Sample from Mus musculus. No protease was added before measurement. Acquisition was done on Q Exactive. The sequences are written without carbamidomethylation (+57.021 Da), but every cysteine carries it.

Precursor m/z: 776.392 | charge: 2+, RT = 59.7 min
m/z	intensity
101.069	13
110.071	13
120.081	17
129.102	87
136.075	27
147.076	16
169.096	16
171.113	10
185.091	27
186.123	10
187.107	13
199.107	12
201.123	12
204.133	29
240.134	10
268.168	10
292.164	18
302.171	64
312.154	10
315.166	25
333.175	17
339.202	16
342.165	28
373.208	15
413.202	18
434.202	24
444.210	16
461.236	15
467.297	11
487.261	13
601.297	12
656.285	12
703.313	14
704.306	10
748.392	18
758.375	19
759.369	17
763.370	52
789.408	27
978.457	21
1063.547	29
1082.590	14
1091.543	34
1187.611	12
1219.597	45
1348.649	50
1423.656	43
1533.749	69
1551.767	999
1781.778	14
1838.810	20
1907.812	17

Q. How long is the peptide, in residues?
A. 13 residues long.

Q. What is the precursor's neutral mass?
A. Computed: 1550.769 Da. Method: (m/z − 1.00728) × 2.

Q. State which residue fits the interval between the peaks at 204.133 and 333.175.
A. The difference is 129.042, which corresponds to glutamate (E), residue mass 129.043.

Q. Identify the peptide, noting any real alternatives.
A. KRDFTDSQLQEGK
Confidence: 99%

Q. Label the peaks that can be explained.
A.
101.069 Imm-Q
120.081 Imm-F
129.102 y1-H2O
186.123 y2-H2O
187.107 y2-NH3
204.133 y2
315.166 y3-H2O
333.175 y3
444.210 y4-NH3
461.236 y4
601.297 b10-H2O 2+
763.370 b6
789.408 y7
978.457 b8
1063.547 a9
1091.543 b9
1219.597 b10
1348.649 b11
1423.656 y12
1551.767 precursor